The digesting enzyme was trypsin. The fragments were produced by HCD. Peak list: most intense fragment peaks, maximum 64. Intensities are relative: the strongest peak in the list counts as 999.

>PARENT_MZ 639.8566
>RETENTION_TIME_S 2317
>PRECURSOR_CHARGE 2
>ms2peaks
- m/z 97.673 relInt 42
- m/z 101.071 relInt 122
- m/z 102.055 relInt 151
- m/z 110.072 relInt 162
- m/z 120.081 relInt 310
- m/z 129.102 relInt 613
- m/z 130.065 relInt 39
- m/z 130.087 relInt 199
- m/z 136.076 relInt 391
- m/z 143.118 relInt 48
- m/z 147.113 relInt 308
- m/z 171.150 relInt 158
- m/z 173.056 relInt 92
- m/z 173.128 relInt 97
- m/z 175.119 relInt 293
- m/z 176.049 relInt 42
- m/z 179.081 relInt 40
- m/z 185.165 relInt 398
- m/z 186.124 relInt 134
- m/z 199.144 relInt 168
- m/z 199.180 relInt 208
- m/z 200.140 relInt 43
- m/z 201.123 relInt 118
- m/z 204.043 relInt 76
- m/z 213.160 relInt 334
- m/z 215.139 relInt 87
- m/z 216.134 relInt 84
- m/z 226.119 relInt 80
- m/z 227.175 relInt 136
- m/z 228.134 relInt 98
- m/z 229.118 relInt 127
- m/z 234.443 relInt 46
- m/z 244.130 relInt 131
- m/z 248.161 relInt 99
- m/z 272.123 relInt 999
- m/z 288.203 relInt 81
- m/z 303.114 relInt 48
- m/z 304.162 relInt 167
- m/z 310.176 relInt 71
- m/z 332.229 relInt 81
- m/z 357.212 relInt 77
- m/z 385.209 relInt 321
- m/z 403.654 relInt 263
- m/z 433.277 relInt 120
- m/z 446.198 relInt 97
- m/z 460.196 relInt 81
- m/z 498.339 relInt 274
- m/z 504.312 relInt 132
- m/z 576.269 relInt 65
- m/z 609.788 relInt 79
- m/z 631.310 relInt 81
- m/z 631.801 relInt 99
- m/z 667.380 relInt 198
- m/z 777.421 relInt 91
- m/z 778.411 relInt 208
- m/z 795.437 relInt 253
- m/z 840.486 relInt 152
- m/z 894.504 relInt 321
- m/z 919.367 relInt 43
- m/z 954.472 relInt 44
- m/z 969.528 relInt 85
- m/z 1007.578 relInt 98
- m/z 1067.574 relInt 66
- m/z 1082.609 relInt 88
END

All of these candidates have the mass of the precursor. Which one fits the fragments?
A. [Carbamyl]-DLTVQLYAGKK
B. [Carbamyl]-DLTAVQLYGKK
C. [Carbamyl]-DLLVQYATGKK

Choice C ([Carbamyl]-DLLVQYATGKK). Compare the matched b and y ions: 4 for A, 4 for B and 9 for C.

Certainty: 99%
Assigned peaks: 147.113 (y1), 332.229 (y3), 433.277 (y4), 504.312 (y5), 667.380 (y6), 795.437 (y7), 894.504 (y8), 272.123 (b2), 385.209 (b3), 129.102 (y1-H2O), 130.087 (y1-NH3), 777.421 (y7-H2O), 778.411 (y7-NH3), 244.130 (a2), 357.212 (a3), 101.071 (imm. Q), 136.076 (imm. Y)